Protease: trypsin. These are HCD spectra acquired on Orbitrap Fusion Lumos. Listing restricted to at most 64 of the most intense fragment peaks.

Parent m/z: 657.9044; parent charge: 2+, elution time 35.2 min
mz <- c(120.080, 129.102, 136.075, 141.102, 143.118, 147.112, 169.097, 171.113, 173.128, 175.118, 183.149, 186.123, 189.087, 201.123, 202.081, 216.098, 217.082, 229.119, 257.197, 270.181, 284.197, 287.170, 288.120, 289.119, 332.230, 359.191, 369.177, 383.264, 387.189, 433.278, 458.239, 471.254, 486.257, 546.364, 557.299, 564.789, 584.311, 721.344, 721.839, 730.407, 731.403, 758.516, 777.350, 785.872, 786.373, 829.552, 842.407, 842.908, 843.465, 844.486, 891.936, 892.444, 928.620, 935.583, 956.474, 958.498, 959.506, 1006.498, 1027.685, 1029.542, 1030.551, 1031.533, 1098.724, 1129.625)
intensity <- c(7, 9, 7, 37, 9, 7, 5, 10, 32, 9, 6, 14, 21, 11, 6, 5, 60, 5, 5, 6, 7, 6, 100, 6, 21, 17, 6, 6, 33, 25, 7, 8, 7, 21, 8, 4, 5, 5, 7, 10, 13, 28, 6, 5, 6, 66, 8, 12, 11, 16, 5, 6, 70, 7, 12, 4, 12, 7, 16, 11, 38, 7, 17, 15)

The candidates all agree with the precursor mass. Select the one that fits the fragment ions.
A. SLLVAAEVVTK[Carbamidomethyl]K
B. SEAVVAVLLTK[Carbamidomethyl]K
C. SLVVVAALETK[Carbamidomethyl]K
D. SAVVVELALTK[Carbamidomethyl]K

The answer is SEAVVAVLLTK[Carbamidomethyl]K, option B.

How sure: 0.90
Fragment annotation:
147.112	y1
332.230	y2
433.278	y3
546.364	y4
758.516	y6
829.552	y7
928.620	y8
1027.685	y9
1098.724	y10
217.082	b2
288.120	b3
387.189	b4
486.257	b5
557.299	b6
129.102	y1-H2O
369.177	b4-H2O
189.087	a2
359.191	a4
143.118	int(AV-CO)
171.113	int(AV)
270.181	int(AVV)
284.197	int(AVL)
287.170	int(TK[Carbamidomethyl])
383.264	int(VAVL)